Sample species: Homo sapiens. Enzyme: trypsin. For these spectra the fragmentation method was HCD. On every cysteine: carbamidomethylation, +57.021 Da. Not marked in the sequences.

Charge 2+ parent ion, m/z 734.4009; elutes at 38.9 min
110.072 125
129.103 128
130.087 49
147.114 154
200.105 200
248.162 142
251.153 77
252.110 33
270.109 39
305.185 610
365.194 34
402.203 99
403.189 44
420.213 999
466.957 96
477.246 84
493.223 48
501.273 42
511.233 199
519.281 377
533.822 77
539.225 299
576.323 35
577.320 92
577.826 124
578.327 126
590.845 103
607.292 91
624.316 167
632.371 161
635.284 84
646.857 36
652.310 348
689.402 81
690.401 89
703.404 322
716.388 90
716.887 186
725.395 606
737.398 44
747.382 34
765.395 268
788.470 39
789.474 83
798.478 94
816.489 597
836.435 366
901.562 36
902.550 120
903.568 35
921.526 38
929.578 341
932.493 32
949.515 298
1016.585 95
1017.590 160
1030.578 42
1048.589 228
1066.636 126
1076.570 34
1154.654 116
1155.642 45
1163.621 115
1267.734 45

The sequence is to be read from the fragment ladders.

Precursor m/z 734.4009 at 2+ works out to 1466.787 Da neutral mass.

y ladder as read from the C-terminus, with water plus a proton (19.018) as the base:
y1 147.114: +128.096 = K
y2 248.162: +101.048 = T
y3 305.185: +57.023 = G
y4 420.213: +115.028 = a mass that would fit D
y5 519.281: +99.068 = V
y6 632.371: +113.090 = L/I
y7 703.404: +71.033 = A
y8 816.489: +113.085 = L/I
y9 929.578: +113.089 = L/I
y10 1066.636: +137.058 = H
From the end of the y ladder to the whole peptide (MH+): 401.16 = a stretch that the mass alone does not identify

b series | from N-terminus | start H+ (1.007):
b 539.225: +538.218 = a stretch that the mass alone does not identify
b 652.310: +113.085 = L/I
b 765.395: +113.085 = L/I
b 836.435: +71.040 = A
b 949.515: +113.080 = L/I
b 1048.589: +99.074 = V
b 1163.621: +115.032 = a mass that would fit D
Between the last b ion and the whole peptide (MH+ - H2O): 286.16 = a stretch that the mass alone does not identify

The steps fix <401.16>HLLALV<115.032>GTK, where a mass stands for residues that they leave open. Read L as L or I.

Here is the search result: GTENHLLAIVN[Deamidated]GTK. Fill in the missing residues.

- GTEN: calculated 401.155, observed 401.16
- N[Deamidated]: calculated 115.027, observed 115.032
The whole peptide comes to 1466.773 Da, against 1466.787 measured.

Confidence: 99%
Assigned peaks:
110.072  imm. H
129.103  y1-H2O+
130.087  y1-NH3+
147.114  y1+
248.162  y2+
251.153  int. HL
252.110  int. NH
270.109  b3-H2O+
305.185  y3+
365.194  int. NHL
402.203  y4-H2O+
403.189  y4-NH3+
420.213  y4+
501.273  y5-H2O+
511.233  a5+
519.281  y5+
533.822  y10++
539.225  b5+
590.845  y11++
624.316  a6+
632.371  y6+
635.284  b6-NH3+
646.857  y12-NH3++
652.310  b6+
703.404  y7+
725.395  prec-H2O++
737.398  a7+
747.382  b7-H2O+
765.395  b7+
798.478  y8-H2O+
816.489  y8+
836.435  b8+
921.526  a9+
929.578  y9+
932.493  b9-NH3+
949.515  b9+
1030.578  b10-H2O+
1048.589  b10+
1066.636  y10+
1163.621  b11+